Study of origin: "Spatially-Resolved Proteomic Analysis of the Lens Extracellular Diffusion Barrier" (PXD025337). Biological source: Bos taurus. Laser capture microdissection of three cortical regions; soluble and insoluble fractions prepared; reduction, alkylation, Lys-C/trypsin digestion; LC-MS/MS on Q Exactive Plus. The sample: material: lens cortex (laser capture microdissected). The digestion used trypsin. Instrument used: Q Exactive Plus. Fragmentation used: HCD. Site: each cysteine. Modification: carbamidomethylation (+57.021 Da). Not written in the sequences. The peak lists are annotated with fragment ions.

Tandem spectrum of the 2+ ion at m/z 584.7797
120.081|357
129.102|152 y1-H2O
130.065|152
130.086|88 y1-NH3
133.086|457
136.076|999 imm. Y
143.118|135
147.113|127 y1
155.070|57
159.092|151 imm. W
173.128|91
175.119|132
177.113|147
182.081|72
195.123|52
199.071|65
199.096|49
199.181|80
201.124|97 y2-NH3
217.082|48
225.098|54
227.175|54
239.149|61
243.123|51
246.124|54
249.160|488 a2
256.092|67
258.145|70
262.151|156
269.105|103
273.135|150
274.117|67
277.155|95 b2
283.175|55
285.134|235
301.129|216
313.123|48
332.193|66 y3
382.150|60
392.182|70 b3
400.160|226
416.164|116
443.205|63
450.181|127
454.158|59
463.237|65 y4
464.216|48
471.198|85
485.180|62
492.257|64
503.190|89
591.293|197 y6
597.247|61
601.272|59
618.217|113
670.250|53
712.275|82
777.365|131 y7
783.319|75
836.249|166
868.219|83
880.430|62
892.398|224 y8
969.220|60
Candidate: YLDWGAMNAK
Estimated confidence: 0.99
Alternative assignments: n/a
Molecular formula: C53H77N13O15S
Precursor mass error: +5.6 ppm
Intensity explained: 36%
Measured neutral mass: 1167.545 Da
Residues whose order the peaks leave open: Y1-L2, G5-A6, N8-A9